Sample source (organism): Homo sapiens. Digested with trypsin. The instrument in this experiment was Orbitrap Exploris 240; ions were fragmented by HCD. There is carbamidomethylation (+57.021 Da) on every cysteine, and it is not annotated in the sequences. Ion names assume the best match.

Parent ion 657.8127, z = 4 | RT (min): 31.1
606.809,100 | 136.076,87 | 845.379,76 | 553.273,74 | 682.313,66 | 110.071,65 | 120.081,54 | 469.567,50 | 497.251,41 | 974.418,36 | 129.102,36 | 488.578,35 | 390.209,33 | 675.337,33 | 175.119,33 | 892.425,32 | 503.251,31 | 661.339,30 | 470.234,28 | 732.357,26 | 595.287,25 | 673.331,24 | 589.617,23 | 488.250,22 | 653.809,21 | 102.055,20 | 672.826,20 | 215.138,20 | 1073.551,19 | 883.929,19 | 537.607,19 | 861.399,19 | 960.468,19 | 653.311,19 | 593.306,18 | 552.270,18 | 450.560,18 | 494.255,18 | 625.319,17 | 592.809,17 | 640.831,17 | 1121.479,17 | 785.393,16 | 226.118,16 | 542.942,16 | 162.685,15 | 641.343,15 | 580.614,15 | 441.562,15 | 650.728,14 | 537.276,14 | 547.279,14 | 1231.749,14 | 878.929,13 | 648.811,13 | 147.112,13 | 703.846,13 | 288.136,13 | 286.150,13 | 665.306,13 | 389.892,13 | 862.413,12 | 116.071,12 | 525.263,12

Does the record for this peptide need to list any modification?
No, there is none to report.

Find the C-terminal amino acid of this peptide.
The residue is arginine (R).

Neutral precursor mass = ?
By the relation M = (m/z − 1.00728) × 4, M is 2627.222 Da.

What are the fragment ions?
| m/z | ion |
|---|---|
| 175.119 | y1 |
| 390.209 | y3 |
| 553.273 | y4 |
| 682.313 | y5 |
| 845.379 | y6 |
| 974.418 | y7 |
| 1121.479 | y8 |
| 286.150 | b2 |
| 606.809 | b10²⁺ |
| 675.337 | b11²⁺ |
| 450.560 | b11³⁺ |
| 703.846 | b12²⁺ |
| 469.567 | b12³⁺ |
| 503.251 | b13³⁺ |
| 552.270 | b14³⁺ |
| 892.425 | b15²⁺ |
| 595.287 | b15³⁺ |
| 102.055 | a1 |
| 653.311 | parent-H2O⁴⁺ |
| 110.071 | H immonium |
| 120.081 | F immonium |
| 136.076 | Y immonium |

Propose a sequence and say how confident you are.
ERETPPRFAQHGTFEYEYSQR
Estimated confidence: high, 99%
Alternatives: none found

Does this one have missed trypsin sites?
Missed sites: 2, after R2 and R7.

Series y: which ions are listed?
y1, y3, y4, y5, y6, y7 and y8.

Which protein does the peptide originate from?
Splicing factor, proline- and glutamine-rich (SFPQ, P23246), residues 473 to 493.